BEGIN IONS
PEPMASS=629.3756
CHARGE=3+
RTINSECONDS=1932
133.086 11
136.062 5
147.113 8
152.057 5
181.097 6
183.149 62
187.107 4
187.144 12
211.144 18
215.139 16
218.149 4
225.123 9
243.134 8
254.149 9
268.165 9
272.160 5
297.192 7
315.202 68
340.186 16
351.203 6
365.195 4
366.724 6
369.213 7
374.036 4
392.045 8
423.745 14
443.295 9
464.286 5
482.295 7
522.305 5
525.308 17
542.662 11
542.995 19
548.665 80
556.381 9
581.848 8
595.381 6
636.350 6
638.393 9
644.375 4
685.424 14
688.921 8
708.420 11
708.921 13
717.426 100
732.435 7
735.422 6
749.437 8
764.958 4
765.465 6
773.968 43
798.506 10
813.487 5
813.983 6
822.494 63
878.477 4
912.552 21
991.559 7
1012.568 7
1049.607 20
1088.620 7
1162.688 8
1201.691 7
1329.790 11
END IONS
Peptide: (fo)-TLPIGTIIHNIELKPAK
Chance of being right: 85%
PTMs: formylation on the N-terminus | Error: +0.7 ppm | Intensity explained: 79% | From protein: Large ribosomal subunit protein uL2 (rplB, B8H4D7) | Protein positions: 134-150 | Protein's organism: Caulobacter vibrioides | Measured neutral mass: 1885.105 Da
Labelled peaks: y(1) (147.113), int. LP-28 (183.149), int. LP (211.144), a(2) (215.139), y(2) (218.149), b(2)-18 (225.123), b(2) (243.134), int. IGT-18 (254.149), int. PIG (268.165), int. IGT (272.160), y(3)-18 (297.192), y(3) (315.202), b(3) (340.186), int. IHN (365.195), int. PIGT (369.213), y(4) (443.295), int. PIGTI (482.295), y(9)^2 (525.308), y(15)^3 (548.665), y(5) (556.381), y(10)^2 (581.848), int. PIGTII (595.381), y(11)^2 (638.393), y(6) (685.424), y(12)^2 (688.921), y(13)-18^2 (708.420), y(13)-18^2 13C (708.921), y(13)^2 (717.426), y(14)-18^2 (764.958), y(14)-18^2 13C (765.465), y(14)^2 (773.968), y(7) (798.506), y(15)-18^2 (813.487), y(15)-17^2 (813.983), y(15)^2 (822.494), y(8) (912.552), y(9) (1049.607), y(10) (1162.688), b(11) (1201.691)

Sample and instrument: Species: Caulobacter vibrioides NA1000. Recorded for this sample: strain: NA1000; material: cells; genotype: wild type; time: exponential phase; medium: PYE; extract: SCX fraction, IMAC phosphopeptide enrichment. The sample was digested using trypsin. The instrument was Q Exactive, and the fragmentation method was HCD.